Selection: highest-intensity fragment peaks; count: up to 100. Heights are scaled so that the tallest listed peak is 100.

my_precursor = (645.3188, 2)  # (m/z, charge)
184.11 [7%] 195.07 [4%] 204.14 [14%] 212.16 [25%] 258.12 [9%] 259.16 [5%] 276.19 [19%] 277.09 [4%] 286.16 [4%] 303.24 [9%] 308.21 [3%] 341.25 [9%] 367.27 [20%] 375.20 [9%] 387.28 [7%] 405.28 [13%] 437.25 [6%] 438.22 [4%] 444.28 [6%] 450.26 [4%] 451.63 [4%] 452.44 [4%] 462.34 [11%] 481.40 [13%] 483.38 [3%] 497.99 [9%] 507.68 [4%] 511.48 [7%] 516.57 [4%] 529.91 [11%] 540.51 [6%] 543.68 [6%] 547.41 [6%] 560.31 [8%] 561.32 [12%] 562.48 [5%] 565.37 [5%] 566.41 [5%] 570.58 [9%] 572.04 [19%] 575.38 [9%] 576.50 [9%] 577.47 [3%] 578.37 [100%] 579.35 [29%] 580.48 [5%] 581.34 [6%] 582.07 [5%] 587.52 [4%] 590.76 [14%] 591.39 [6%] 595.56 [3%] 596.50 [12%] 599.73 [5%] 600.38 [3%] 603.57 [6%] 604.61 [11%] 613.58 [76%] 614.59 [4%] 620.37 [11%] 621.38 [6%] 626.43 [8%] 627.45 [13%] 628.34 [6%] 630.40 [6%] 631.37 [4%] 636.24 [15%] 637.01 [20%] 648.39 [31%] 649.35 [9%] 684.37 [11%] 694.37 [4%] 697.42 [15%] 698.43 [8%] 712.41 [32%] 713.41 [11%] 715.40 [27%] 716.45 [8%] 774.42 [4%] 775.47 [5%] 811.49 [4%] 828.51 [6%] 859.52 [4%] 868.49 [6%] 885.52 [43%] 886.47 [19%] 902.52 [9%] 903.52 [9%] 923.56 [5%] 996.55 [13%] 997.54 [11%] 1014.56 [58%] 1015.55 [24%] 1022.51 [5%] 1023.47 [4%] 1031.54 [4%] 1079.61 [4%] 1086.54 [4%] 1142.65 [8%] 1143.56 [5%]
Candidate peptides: {"M(+15.99)KEGIHPNYGK": 0.99}
Formula: C56H88N16O17S; Calculated monoisotopic mass: 1288.6234 Da; Precursor error: -0.3 ppm; Matched intensity: 52%; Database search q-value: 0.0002; Stretches of unproven order: G10-K11
Peak identities:
578.37	y(5)
1014.56	y(9)
885.52	y(8)
712.41	b(6)
579.35	y(5) 13C
715.40	y(6)
1015.55	y(9) 13C
367.27	y(3)
572.04	y(10) 2+
886.47	y(8) 13C
276.19	b(2)
636.24	parent-H2O 2+
697.42	y(6)-H2O
204.14	y(2)
405.28	b(3)
481.40	y(4)
996.55	y(9)-H2O
561.32	y(5)-NH3
684.37	a(6)
462.34	b(4)
713.41	b(6) 13C
575.38	b(5)
258.12	b(2)-H2O
716.45	y(6) 13C
1142.65	y(10)
387.28	b(3)-H2O
868.49	y(8)-NH3
444.28	b(4)-H2O
828.51	y(7)
562.48	y(5)-NH3 13C
923.56	b(8)
1086.54	b(9)
811.49	y(7)-NH3
694.37	b(6)-H2O

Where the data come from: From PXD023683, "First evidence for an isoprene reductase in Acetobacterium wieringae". The sample: organism: enrichment culture (Acetobacterium wieringae and Comamonas sp.); material: cells; medium: H2/bicarbonate minimal medium; treatment: isoprene; time: 10 days. The peptides result from digestion with trypsin. Spectra were acquired by HCD fragmentation; the instrument was Orbitrap Fusion Lumos. The fragment scans are low resolution (about ±0.5 m/z).